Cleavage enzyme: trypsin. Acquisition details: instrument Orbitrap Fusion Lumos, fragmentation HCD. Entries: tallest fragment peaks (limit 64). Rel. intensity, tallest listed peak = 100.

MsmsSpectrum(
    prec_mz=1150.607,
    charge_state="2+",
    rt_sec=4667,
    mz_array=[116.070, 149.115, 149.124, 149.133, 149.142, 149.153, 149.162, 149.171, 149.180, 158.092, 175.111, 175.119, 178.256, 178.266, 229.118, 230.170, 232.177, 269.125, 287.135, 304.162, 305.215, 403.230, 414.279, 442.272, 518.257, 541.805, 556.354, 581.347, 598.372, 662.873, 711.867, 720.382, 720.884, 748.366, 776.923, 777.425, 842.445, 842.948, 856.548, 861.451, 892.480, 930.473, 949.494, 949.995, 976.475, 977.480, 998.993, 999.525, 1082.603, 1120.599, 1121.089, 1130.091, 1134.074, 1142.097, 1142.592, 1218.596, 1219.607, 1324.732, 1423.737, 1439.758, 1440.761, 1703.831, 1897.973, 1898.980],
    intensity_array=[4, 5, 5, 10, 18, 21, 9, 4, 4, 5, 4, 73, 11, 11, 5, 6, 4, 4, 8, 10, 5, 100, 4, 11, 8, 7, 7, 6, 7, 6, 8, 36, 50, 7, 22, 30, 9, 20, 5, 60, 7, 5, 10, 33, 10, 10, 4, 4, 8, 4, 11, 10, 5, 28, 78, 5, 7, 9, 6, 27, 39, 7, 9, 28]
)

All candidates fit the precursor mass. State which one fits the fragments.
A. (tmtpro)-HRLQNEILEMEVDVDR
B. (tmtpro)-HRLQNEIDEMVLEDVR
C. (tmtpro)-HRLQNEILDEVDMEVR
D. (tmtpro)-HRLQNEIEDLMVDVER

Answer: D

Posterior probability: 0.99
Peak labels: y3 = 403.230, y1 = 175.119, y7 = 861.451, b9^2+ isotope = 720.884, b9 isotope = 1440.761, b9^2+ = 720.382, b10^2+ isotope = 777.425, prec-17^2+ = 1142.097, b9 = 1439.758, b10^2+ = 776.923, b1 = 442.272, y8 isotope = 977.480, b13^2+ = 949.494, y8 = 976.475, y2 = 304.162, b13 = 1897.973, b8 = 1324.732, b11^2+ = 842.445, b9-17^2+ = 711.867, b6 = 1082.603, y2-17 = 287.135, y4 = 518.257, b2 = 598.372, y6 = 748.366, y10 isotope = 1219.607, b2-17 = 581.347, b8^2+ = 662.873, y1-17 = 158.092, y10 = 1218.596, tag ion = 305.215, int. DL = 229.118, a1 = 414.279